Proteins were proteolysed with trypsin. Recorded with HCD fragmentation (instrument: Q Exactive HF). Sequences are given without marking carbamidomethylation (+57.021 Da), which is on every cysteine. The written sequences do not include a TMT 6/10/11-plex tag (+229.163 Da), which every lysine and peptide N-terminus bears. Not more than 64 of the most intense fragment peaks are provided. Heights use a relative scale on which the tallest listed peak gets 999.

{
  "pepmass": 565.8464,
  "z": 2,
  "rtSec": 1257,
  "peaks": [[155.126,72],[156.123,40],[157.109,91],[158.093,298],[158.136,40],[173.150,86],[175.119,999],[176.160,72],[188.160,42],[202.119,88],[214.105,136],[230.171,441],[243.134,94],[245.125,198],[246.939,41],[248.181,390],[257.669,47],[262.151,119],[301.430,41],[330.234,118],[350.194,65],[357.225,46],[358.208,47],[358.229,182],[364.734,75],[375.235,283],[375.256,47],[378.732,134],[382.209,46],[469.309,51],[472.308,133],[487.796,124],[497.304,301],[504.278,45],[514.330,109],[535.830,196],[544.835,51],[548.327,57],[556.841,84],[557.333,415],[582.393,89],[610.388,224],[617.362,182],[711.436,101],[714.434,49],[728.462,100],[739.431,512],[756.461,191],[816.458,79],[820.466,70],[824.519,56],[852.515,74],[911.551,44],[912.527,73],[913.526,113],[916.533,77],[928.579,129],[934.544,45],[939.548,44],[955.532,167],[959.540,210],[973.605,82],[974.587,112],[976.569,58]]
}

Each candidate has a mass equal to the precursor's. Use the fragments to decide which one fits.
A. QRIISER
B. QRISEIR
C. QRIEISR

Option C. Matched ions (b and y): 5 for A, 6 for B and 9 for C.

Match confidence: very strong
Marked peaks: 175.119 y1, 262.151 y2, 375.235 y3, 504.278 y4, 617.362 y5, 358.229 b1, 514.330 b2, 756.461 b4, 378.732 b4++, 157.109 y1-H2O, 158.093 y1-NH3, 245.125 y2-NH3, 357.225 y3-H2O, 358.208 y3-NH3, 497.304 b2-NH3, 610.388 b3-NH3, 739.431 b4-NH3, 852.515 b5-NH3, 939.548 b6-NH3, 330.234 a1, 728.462 a4, 556.841 precursor-H2O++, 557.333 precursor-NH3++, 243.134 internal-IE, 230.171 tag ion